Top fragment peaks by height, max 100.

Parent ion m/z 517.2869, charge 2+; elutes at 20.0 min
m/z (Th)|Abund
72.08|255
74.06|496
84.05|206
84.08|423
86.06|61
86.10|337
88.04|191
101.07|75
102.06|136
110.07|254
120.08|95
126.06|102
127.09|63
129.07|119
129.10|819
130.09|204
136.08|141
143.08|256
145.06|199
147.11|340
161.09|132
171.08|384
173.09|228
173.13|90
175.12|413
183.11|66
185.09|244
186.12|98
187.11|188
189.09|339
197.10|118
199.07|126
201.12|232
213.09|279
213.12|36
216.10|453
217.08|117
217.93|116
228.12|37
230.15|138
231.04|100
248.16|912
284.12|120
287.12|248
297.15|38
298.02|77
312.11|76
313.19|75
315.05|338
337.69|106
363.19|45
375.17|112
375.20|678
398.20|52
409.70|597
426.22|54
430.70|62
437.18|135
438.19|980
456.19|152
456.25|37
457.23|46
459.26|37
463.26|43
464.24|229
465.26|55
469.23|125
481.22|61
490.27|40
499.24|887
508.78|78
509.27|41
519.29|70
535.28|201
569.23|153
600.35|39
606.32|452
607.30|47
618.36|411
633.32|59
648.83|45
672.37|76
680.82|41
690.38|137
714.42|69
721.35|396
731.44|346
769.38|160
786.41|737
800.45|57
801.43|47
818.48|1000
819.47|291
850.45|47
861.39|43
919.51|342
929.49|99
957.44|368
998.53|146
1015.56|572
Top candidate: NTSIVRDTK
Probability correct: 99%
Modified residues: none; Calculated monoisotopic mass: 1032.5564 Da; Precursor mass error: +2.8 ppm; Bond coverage: 7 of 8; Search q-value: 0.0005; From protein: DnaJ homolog subfamily C member 11 (DNAJC11, Q9NVH1); Position in protein: 281-289; Taxon: Homo sapiens; Residues whose order the peaks leave open: R6-D7
Explained peaks: 147.11 y1 +K, 248.16 y2 +T, 519.29 y4 +RD, 618.36 y5 +V, 731.44 y6 +I, 919.51 y8 +TS, 216.10 b2 +NT, 786.41 b7, 129.10 y1-H2O, 130.09 y1-NH3, 230.15 y2-H2O, 600.35 y5-H2O, 714.42 y6-NH3, 199.07 b2-NH3, 398.20 b4-H2O, 769.38 b7-NH3, 72.08 imm. V, 74.06 imm. T, 84.08 imm. K-NH3, 86.10 imm. L/I, 88.04 imm. D

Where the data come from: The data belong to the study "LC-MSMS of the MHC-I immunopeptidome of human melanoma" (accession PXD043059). Source species: Homo sapiens. Sample details: extract: MHC class I immunoprecipitated peptides. Proteolytic digestion was not part of the sample preparation. For these measurements the instrument was orbitrap.